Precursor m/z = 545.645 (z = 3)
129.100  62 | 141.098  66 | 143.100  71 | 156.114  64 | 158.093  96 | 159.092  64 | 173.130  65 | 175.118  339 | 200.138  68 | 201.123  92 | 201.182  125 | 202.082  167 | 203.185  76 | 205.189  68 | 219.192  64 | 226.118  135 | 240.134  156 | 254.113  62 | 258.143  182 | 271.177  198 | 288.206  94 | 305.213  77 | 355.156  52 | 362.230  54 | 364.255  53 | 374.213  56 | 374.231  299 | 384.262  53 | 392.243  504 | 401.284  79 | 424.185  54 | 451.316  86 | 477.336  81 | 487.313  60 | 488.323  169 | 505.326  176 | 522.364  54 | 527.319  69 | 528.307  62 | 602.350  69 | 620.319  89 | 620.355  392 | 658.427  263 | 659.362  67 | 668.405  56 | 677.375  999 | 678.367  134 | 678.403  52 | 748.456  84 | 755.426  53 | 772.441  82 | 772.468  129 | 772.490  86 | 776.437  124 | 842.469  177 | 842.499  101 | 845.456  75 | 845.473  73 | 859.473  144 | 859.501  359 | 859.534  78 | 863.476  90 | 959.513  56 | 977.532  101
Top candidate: [+304.2054]-SLDGVSNIGSIIR
Conf.: 0.99
Molecular formula: C63[13C]7H123N20[15N]O23
Theoretical neutral mass: 1633.9306 Da
Source protein: Phospholipid scramblase 4 (PLSCR4, A0ABI7YQH4)
Species: Felis catus
Precursor neutral mass: 1633.913 Da
Residues whose order the peaks leave open: I8-G9
Peak identities: 175.118 is y1; 288.206 is y2; 401.284 is y3; 488.323 is y4; 658.427 is y6; 772.468 is y7; 859.501 is y8; 392.243 is b1; 505.326 is b2; 620.355 is b3; 677.375 is b4; 776.437 is b5; 863.476 is b6; 977.532 is b7; 158.093 is y1-NH3; 271.177 is y2-NH3; 384.262 is y3-NH3; 528.307 is y5-NH3; 755.426 is y7-NH3; 842.469 is y8-NH3; 487.313 is b2-H2O; 602.350 is b3-H2O; 659.362 is b4-H2O; 845.473 is b6-H2O; 959.513 is b7-H2O; 364.255 is a1; 477.336 is a2; 173.130 is int SI-CO; 201.123 is int SI; 202.082 is int SN; 240.134 is int IGS-H2O; 258.143 is int IGS; 305.213 is intact tag

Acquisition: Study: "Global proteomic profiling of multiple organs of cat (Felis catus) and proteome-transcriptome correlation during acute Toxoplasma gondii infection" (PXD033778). The material is from Felis catus. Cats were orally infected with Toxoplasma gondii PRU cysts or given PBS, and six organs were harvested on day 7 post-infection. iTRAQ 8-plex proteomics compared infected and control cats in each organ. The protein sample was treated with trypsin for digestion. Spectra were acquired on TripleTOF 5600.